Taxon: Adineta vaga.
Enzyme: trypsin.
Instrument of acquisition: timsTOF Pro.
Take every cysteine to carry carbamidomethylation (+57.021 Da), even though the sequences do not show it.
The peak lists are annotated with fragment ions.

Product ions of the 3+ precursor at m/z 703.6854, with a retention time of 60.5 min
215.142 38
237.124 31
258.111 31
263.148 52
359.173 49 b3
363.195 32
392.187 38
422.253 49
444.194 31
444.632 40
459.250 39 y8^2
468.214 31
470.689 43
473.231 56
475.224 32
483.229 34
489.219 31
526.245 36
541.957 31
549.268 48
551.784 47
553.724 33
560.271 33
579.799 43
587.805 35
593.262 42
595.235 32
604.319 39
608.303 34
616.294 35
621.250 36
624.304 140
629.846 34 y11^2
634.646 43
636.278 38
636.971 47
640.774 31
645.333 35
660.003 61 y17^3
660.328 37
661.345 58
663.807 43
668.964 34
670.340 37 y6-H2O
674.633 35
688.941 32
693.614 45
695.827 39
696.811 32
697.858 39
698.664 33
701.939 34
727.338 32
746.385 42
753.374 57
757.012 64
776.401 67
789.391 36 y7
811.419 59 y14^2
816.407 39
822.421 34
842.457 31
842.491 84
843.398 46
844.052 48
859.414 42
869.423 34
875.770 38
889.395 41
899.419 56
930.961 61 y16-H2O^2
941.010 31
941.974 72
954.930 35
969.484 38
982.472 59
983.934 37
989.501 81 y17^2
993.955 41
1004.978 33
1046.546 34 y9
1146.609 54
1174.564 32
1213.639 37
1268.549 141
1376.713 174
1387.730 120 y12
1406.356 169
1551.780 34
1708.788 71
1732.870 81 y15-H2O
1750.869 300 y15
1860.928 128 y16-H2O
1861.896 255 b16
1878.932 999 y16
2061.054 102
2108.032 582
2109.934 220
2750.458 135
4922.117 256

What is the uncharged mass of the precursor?
In daltons, 2108.034, from (m/z − 1.00728) × 3.

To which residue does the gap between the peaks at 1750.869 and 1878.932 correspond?
Subtraction gives 128.063, which matches the residue mass of glutamine (Q) (128.059).

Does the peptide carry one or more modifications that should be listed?
No, none.

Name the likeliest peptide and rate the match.
MVQEAYELVEKTPDLDTK
Estimated confidence: very strong